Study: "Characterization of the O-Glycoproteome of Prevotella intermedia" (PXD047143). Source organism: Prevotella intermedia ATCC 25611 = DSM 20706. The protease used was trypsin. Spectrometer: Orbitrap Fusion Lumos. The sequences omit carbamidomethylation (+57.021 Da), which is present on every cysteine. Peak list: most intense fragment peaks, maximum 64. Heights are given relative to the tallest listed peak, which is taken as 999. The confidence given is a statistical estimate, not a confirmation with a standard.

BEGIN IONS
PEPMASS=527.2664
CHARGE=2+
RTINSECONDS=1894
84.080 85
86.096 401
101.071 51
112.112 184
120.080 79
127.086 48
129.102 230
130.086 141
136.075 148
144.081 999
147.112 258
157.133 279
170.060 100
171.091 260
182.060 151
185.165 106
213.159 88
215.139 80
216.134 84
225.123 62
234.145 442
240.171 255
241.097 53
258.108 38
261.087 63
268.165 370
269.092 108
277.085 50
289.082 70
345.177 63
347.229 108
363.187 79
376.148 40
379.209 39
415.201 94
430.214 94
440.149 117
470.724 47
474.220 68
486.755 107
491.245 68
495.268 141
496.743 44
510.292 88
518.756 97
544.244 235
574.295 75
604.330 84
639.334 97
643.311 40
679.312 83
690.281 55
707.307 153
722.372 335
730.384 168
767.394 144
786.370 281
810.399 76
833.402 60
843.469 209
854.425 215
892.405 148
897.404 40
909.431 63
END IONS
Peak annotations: {"immonium K-17": 84.080, "immonium L/I": 86.096, "immonium Q": 101.071, "a1": 112.112, "y1-18": 129.102, "y1-17": 130.086, "immonium Y": 136.075, "y1": 147.112, "y2-18": 216.134, "y2": 234.145, "a2": 240.171, "b2": 268.165, "y3": 347.229, "b3": 415.201, "int(M(+15.99)EY)": 440.149, "p-64^2": 495.268, "y4": 510.292, "p-17^2": 518.756, "b4": 544.244, "y5": 639.334, "b5-64": 643.311, "a5": 679.312, "b5-17": 690.281, "b5": 707.307, "y6-64": 722.372, "y6": 786.370, "y7-17": 897.404}
Potential peptides: {"(+26.02)-LQM(+15.99)EYLSK": "highly likely, 90%"}
Bonds covered: 6 of 7
Neutral mass: 1052.518 Da